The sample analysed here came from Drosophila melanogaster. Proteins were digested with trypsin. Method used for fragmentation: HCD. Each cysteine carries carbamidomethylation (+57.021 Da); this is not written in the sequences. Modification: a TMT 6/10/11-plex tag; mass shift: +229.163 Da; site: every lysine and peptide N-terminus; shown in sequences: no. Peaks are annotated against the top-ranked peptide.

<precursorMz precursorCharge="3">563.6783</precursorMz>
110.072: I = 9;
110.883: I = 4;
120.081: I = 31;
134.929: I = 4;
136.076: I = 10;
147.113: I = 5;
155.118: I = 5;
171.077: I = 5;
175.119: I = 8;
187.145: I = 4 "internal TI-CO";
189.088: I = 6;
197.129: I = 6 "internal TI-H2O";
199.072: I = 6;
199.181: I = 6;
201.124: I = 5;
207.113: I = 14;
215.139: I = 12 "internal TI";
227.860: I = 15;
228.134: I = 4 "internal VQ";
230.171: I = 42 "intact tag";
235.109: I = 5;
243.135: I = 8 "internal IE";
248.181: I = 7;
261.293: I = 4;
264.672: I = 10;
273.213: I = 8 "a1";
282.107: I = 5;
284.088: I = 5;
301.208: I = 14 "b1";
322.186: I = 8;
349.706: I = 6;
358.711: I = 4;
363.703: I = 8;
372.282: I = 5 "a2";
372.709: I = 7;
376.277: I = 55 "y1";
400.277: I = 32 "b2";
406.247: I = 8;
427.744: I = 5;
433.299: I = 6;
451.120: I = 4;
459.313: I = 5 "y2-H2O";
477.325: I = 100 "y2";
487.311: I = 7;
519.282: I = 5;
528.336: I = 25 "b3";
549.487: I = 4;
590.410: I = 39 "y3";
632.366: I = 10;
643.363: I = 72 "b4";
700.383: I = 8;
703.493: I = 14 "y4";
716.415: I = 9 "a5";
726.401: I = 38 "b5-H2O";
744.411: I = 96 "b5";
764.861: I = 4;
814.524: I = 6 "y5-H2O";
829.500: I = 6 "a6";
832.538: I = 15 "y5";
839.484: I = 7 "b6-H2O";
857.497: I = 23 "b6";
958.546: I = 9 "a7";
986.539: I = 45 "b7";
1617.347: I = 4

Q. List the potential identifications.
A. AVQDTIELLTK
Confidence: 99%

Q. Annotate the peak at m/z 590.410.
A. The identity of the m/z 590.410 peak is y3: the last 3 residues (LTK), charge 1+.

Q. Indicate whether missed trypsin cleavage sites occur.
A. Missed sites: 0.

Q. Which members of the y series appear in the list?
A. y1, y2, y3, y4 and y5.